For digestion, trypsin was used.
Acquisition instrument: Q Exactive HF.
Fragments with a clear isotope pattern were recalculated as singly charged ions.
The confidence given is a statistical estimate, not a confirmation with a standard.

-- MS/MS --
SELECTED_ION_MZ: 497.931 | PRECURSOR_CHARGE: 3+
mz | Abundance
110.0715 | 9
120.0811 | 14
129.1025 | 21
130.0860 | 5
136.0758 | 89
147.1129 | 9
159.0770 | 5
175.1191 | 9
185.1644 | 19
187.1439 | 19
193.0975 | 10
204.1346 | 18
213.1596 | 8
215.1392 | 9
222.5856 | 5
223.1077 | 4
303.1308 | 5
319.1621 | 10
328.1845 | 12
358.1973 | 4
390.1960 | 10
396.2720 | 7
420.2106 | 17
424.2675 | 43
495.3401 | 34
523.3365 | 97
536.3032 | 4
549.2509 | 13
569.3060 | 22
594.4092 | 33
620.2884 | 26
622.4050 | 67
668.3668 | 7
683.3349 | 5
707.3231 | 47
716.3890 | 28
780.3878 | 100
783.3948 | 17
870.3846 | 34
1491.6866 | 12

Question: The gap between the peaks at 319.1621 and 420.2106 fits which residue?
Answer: Difference 101.0485, in line with threonine (T) (residue mass 101.0477).

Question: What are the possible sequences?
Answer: RGPLVVYSAETDGK
Probability correct: 99%

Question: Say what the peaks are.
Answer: y1-H2O (129.1025) | y1-NH3 (130.0860) | imm. Y (136.0758) | y1 (147.1129) | int(SA) (159.0770) | int(LV-CO) (185.1644) | y2 (204.1346) | int(LV) (213.1596) | y3 (319.1621) | a4 (396.2720) | y4 (420.2106) | b4 (424.2675) | a5 (495.3401) | b5 (523.3365) | y5 (549.2509) | a6 (594.4092) | y6 (620.2884) | b6 (622.4050) | y7 (707.3231) | y8 (870.3846)

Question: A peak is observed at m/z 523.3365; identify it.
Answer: Identity of m/z 523.3365: b5 - the first 5 residues (RGPLV), charge 1+.

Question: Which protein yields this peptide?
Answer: Large ribosomal subunit protein uL4 C-terminal domain-containing protein (SMACR_02606, A0A8S9A057), residues 205 to 218.